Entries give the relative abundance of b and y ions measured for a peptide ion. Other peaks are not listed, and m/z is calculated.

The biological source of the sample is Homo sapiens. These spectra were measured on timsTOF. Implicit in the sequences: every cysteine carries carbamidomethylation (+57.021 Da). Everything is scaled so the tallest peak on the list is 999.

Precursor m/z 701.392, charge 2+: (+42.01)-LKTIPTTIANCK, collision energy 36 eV
307.143 261 y2
385.245 129 b3
421.186 283 y3
492.223 999 y4
605.308 247 y5
797.477 100 b7
910.561 340 b8
981.598 150 b9
1095.641 179 b10

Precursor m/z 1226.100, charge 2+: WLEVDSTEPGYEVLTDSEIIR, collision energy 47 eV
643.309 727 b5
833.436 706 y7
946.520 977 y8
960.431 999 b8
1174.631 380 y10
1394.716 467 y12
1491.769 369 y13

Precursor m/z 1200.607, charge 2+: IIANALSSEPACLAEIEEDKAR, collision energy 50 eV
483.293 638 b5
596.377 746 b6
683.409 746 b7
747.363 782 y6
860.447 541 y7
899.483 578 b9
989.490 999 y8
1060.527 554 y9

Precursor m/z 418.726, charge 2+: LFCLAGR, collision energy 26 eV
232.140 238 y2
261.160 300 b2
303.178 266 y3
416.262 402 y4
421.190 244 b3
534.274 186 b4
576.292 999 y5
662.333 309 b6
723.361 569 y6

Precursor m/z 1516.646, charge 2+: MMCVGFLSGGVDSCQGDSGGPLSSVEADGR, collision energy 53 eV
418.204 504 y4
547.247 441 y5
579.209 459 b5
646.315 909 y6
733.348 819 y7
839.361 432 b7
1087.538 621 y11
1341.564 495 b13
1531.698 999 y16

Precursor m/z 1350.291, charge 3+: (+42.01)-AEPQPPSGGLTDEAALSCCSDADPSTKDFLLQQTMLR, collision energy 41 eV
340.150 496 b3
419.243 265 y3
468.209 652 b4
565.262 313 b5
648.350 571 y5
749.346 503 b7
776.408 394 y6
889.492 387 y7
896.967 251 y15 2+
976.473 449 b10
1002.576 333 y8
1033.515 571 y18 2+
1193.545 272 y20 2+
1237.061 408 y21 2+
1293.604 883 y22 2+
1329.122 455 y23 2+
1364.641 999 y24 2+
1463.665 326 b15
1576.749 265 b16
1650.763 313 y30 2+

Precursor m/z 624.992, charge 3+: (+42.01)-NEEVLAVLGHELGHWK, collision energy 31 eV
286.103 285 b2
333.192 357 y2
415.146 704 b3
470.251 366 y3
482.243 890 y8 2+
514.214 580 b4
527.273 442 y4
538.785 785 y9 2+
588.320 419 y10 2+
623.838 728 y11 2+
627.298 647 b5
640.357 185 y5
680.380 799 y12 2+
698.336 380 b6
729.914 828 y13 2+
769.399 257 y6
794.436 999 y14 2+
858.957 347 y15 2+
863.931 776 b15 2+
906.458 238 y7
963.480 533 y8
1076.564 609 y9
1175.632 266 y10
1246.669 171 y11

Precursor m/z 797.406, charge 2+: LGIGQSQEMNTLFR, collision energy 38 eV
284.197 292 b3
322.187 474 y2
341.218 558 b4
435.271 310 y3
469.277 383 b5
536.319 601 y4
556.309 401 b6
650.362 314 y5
684.367 317 b7
781.403 689 y6
813.410 211 b8
910.445 335 y7
944.451 153 b9
1038.504 999 y8
1058.494 284 b10
1125.536 762 y9
1159.541 124 b11
1253.594 175 y10
1272.625 200 b12
1310.616 518 y11
1419.694 197 b13
1423.700 237 y12

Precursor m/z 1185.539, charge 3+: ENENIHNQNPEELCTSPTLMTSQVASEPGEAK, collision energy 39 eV
347.193 567 y3
501.267 245 y5
600.262 965 b5
630.309 872 y6
660.284 787 b11 2+
717.341 567 y7
781.348 863 b13 2+
788.378 449 y8
823.409 262 y16 2+
887.447 398 y9
917.449 813 y18 2+
997.464 745 y19 2+
1054.006 474 y20 2+
1093.466 296 b9
1102.537 796 y11
1118.527 229 y21 2+
1176.515 999 b20 2+
1203.585 390 y12
1227.039 821 b21 2+
1270.555 610 b22 2+
1334.584 957 b23 2+
1334.626 406 y13
1384.119 779 b24 2+
1527.674 296 b27 2+
1548.757 491 y15

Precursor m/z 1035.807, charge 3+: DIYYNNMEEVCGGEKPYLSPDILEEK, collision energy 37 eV
229.118 999 b2
392.182 503 b3
405.198 496 y3
518.282 825 y4
555.245 406 b4
631.366 277 y5
652.343 322 y11 2+
669.288 258 b5
780.911 586 y13 2+
783.331 432 b6
837.933 567 y15 2+
843.446 284 y7
914.371 438 b7
917.948 902 y16 2+
930.478 464 y8
967.482 412 y17 2+
1031.930 309 b17 2+
1032.004 264 y18 2+
1043.414 213 b8
1043.562 400 y9
1088.472 690 b18 2+
1096.525 329 y19 2+
1162.045 161 y20 2+
1206.625 239 y10
1219.067 251 y21 2+
1271.525 239 b10
1276.088 767 y22 2+
1294.570 470 b22 2+
1303.678 322 y11
1357.620 670 y23 2+
1439.151 303 y24 2+

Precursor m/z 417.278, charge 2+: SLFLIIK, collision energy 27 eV
260.197 543 y2
348.192 730 b3
373.281 748 y3
486.365 713 y4
633.433 999 y5
746.517 193 y6

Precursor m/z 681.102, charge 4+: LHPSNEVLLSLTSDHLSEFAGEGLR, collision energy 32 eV
301.666 441 y6 2+
339.664 272 b6 2+
375.201 420 y7 2+
389.198 710 b7 2+
435.235 282 b4
445.740 452 b8 2+
474.267 339 y4
502.282 519 b9 2+
531.289 558 y5
545.798 385 b10 2+
549.278 201 b5
602.326 392 y6
602.340 205 b11 2+
608.309 307 y11 2+
665.823 367 y12 2+
678.321 650 b6
709.339 593 y13 2+
749.394 169 y7
759.863 999 y14 2+
777.389 385 b7
816.405 339 y15 2+
822.423 205 b15 2+
859.921 413 y16 2+
878.437 173 y8
878.965 254 b16 2+
890.473 402 b8
916.463 335 y17 2+
922.481 198 b17 2+
965.469 406 y9
973.005 494 y18 2+
987.002 452 b18 2+
1003.557 272 b9
1022.539 480 y19 2+
1060.537 321 b19 2+
1078.553 176 y10
1090.589 236 b10
1144.082 307 y21 2+
1518.718 187 y14

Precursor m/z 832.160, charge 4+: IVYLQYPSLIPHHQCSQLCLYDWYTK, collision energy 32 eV
213.160 556 b2
376.223 708 b3
411.224 728 y3
489.307 695 b4
574.758 675 y8 2+
617.366 232 b5
631.300 999 y9 2+
712.330 410 y5
780.429 661 b6
781.430 364 b13 2+
875.393 324 y6
877.482 291 b7
951.419 847 y14 2+
968.991 886 b16 2+
988.477 701 y7
1033.020 787 b17 2+
1068.475 675 y16 2+
1077.598 304 b9
1148.508 245 y8
1169.577 522 b19 2+
1181.559 476 y18 2+
1225.075 457 y19 2+
1261.592 218 y9
1273.601 384 y20 2+

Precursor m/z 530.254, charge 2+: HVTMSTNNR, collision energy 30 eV
237.135 293 b2
338.182 128 b3
469.223 157 b4
504.252 202 y4
591.284 188 y5
722.325 171 y6
823.373 999 y7
885.388 159 b8
922.441 364 y8